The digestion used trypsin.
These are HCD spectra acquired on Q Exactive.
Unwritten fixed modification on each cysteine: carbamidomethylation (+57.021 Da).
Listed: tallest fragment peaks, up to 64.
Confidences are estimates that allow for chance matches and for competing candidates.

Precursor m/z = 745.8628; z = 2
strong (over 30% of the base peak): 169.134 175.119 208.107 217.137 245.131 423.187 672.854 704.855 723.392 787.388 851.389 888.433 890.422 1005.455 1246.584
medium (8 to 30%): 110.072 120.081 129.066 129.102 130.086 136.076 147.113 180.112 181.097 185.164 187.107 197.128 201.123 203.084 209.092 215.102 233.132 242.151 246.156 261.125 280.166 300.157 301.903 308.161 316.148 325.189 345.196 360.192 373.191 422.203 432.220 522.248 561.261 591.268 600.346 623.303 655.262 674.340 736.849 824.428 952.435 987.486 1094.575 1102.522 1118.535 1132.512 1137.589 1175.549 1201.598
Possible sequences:
#1 IMAGIDTDIEGEAR	99%
Modifications: none; Precursor error: +1.9 ppm; Intensity explained: 25%; Cleavages seen: 10 of 13; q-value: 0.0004; Precursor neutral mass: 1489.711 Da
Identified fragments: 175.119 y1, 217.137 a2, 242.151 int. AGI, 245.131 b2, 246.156 y2, 300.157 int. IEG, 345.196 a4, 373.191 b4, 432.220 y4, 561.261 y5, 674.340 y6, 736.849 prec-H2O²⁺, 890.422 y8, 1005.455 y9, 1118.535 y10, 1175.549 y11, 1246.584 y12